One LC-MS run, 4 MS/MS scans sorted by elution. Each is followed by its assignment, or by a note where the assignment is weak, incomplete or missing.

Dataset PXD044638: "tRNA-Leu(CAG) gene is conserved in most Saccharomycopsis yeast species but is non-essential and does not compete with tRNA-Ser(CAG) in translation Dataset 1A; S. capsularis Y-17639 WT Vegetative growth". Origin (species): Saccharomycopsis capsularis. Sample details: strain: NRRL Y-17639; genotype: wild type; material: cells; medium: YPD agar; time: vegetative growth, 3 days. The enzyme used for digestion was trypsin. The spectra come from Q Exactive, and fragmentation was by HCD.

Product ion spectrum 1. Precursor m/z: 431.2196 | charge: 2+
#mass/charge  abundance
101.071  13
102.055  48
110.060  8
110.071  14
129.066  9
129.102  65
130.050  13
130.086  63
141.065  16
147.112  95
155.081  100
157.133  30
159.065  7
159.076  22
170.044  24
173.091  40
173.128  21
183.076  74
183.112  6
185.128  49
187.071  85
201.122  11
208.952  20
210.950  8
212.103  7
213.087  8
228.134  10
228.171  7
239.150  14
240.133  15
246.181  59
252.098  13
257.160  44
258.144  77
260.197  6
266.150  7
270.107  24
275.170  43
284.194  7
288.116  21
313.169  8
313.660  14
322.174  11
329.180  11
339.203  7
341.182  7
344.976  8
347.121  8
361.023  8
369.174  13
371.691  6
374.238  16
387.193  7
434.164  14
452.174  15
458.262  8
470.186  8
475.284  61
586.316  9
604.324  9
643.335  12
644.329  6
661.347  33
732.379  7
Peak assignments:
101.071  immonium Q
102.055  a_1
129.066  internal-AG
129.102  y_1-H2O
130.086  y_1-NH3
147.112  y_1
159.076  internal-GE-CO
173.091  a_2
173.128  internal-TV-CO
183.076  b_2-H2O
183.112  internal-TV-H2O
187.071  internal-GE
201.122  internal-TV
228.134  internal-VQ
257.160  y_2-H2O
258.144  y_2-NH3
270.107  internal-GET-H2O
275.170  y_2
288.116  internal-GET
322.174  y_6-H2O^2
329.180  internal-TVQ
374.238  y_3
458.262  y_4-NH3
470.186  b_5-H2O
475.284  y_4
586.316  y_5-H2O
604.324  y_5
643.335  y_6-H2O
644.329  y_6-NH3
661.347  y_6
732.379  y_7
Ranked matches: {"EAGETVQK": "99%"}
Molecular formula: C35H60N10O15 | Matched intensity: 64% | Bond coverage: 7 of 7 | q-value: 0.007 | Precursor neutral mass: 860.425 Da | Order not shown by the fragments: none

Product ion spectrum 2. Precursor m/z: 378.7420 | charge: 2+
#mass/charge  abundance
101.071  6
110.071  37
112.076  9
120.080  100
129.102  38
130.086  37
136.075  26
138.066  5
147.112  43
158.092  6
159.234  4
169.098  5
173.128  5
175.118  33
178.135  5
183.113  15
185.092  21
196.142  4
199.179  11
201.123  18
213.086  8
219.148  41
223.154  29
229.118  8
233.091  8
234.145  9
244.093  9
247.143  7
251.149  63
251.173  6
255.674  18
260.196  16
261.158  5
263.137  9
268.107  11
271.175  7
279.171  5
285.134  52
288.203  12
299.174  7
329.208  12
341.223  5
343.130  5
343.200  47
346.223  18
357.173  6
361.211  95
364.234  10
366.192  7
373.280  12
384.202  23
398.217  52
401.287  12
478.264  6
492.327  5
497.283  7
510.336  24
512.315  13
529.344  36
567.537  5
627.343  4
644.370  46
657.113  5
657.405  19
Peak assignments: -
Ranked matches: unassigned
Precursor neutral mass: 755.469 Da

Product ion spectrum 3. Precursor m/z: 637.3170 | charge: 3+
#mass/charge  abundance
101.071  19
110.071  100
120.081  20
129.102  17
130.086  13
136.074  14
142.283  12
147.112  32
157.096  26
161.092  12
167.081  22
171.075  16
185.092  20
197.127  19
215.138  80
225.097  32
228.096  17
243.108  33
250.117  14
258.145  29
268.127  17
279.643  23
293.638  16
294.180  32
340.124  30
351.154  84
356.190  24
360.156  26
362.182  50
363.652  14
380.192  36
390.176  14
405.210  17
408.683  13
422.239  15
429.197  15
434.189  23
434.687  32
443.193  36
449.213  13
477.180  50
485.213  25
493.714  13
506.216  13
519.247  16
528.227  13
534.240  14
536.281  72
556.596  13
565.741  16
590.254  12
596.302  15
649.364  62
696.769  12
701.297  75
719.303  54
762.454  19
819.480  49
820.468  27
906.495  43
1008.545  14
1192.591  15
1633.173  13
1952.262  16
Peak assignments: -
Ranked matches: no confident match
Precursor neutral mass: 1908.929 Da

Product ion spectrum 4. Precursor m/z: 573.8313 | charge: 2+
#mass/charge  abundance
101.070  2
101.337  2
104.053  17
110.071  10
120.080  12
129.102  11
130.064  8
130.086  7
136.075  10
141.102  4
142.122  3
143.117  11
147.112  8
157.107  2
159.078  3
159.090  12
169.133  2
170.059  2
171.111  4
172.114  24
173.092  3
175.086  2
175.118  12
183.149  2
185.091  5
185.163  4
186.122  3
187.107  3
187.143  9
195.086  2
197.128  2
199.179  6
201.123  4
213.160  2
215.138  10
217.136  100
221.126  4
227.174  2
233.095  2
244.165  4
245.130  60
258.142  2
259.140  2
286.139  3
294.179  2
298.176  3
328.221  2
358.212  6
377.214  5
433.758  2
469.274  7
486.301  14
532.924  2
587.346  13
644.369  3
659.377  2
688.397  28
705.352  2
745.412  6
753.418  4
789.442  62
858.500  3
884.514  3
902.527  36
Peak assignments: -
Ranked matches: unknown
Precursor neutral mass: 1145.648 Da